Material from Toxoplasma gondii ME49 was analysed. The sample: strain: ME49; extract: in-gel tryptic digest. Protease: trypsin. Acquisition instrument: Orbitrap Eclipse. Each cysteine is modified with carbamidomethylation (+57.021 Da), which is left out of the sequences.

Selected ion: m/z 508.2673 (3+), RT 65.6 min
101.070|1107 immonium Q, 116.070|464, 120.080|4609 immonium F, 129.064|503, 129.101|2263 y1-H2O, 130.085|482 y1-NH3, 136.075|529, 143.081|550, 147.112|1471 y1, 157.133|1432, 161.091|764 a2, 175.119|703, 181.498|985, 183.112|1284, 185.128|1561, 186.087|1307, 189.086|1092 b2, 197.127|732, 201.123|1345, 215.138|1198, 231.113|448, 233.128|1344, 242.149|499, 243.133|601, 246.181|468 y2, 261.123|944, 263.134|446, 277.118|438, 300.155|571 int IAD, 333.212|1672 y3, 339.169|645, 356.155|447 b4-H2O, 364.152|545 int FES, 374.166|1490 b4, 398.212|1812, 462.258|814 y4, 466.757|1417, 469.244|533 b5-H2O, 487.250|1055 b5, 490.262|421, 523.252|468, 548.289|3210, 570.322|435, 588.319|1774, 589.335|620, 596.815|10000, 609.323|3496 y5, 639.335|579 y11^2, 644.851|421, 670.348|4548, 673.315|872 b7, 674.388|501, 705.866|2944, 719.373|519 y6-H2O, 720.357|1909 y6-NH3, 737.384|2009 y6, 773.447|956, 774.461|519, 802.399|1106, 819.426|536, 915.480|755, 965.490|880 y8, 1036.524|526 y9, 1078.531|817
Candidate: STGQIADIQFESVK
Est. probability: 90%
Lower-ranked matches: none
PTMs: none
Calculated mass: 1521.7675 Da
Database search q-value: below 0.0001